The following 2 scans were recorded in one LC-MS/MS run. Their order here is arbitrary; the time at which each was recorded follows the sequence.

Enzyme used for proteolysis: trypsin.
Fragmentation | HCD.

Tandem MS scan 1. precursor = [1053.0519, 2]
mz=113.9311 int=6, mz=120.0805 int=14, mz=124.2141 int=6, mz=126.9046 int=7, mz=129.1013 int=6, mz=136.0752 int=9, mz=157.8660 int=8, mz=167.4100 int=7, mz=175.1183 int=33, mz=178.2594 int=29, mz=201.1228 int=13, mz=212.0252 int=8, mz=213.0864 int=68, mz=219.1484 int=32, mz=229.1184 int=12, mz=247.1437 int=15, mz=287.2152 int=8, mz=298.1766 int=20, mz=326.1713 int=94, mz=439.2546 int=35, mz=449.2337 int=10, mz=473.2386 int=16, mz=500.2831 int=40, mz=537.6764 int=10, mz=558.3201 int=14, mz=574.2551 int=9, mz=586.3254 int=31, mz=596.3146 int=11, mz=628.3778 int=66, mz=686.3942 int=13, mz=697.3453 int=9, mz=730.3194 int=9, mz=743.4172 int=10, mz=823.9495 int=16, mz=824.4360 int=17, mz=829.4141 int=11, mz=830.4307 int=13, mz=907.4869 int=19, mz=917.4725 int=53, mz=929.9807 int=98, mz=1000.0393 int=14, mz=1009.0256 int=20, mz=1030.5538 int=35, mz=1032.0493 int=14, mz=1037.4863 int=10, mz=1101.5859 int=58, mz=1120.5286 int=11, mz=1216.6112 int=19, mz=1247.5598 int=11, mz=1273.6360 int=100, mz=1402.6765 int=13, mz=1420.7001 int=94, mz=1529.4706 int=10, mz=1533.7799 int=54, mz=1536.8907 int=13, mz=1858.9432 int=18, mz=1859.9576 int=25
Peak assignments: 175.1183 y1; 500.2831 y4; 628.3778 y5; 743.4172 y6; 830.4307 y7; 917.4725 y8; 1030.5538 y9; 1101.5859 y10; 1216.6112 y11; 1273.6360 y12; 1420.7001 y13; 1533.7799 y14; 823.9495 y15++; 1858.9432 y17; 929.9807 y17++; 247.1437 b2; 1402.6765 y13-H2O; 219.1484 a2; 201.1228 IS internal; 213.0864 PD internal; 229.1184 DI internal; 326.1713 PDI internal; 439.2546 PDIL internal; 586.3254 PDILF internal; 120.0805 imm. F; 1859.9576 y17 iso1
Proposed sequence: FVPDILFGDAISSDKPIDR [confident, 99%]
tR = 110.5 min

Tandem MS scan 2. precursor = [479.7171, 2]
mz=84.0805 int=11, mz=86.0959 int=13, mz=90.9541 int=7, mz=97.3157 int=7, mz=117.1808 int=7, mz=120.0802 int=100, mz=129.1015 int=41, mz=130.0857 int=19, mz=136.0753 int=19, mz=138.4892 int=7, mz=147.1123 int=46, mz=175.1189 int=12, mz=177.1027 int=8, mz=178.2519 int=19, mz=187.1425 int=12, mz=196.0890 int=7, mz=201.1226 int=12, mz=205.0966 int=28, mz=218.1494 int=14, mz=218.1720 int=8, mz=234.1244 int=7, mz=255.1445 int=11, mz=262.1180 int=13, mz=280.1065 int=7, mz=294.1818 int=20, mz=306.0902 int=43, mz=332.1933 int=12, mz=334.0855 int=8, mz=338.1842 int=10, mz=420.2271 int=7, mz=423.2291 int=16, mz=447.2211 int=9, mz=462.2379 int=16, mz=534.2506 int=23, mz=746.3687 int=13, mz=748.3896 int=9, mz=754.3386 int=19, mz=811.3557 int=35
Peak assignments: 147.1123 y1; 218.1494 y2; 332.1933 y3; 447.2211 y4; 534.2506 y5; 754.3386 y7; 811.3557 y8; 205.0966 b2; 262.1180 b3; 129.1015 y1-H2O; 130.0857 y1-NH3; 201.1226 y2-NH3; 177.1027 a2; 234.1244 a3; 84.0805 imm. K-NH3; 120.0802 imm. F; 136.0753 imm. Y
Proposed sequence: FGGYSN[Deamidated]NAK [probable, 85%]; FGGYSNN[Deamidated]AK [unlikely, 15%]
Localization is not certain.
tR = 52.2 min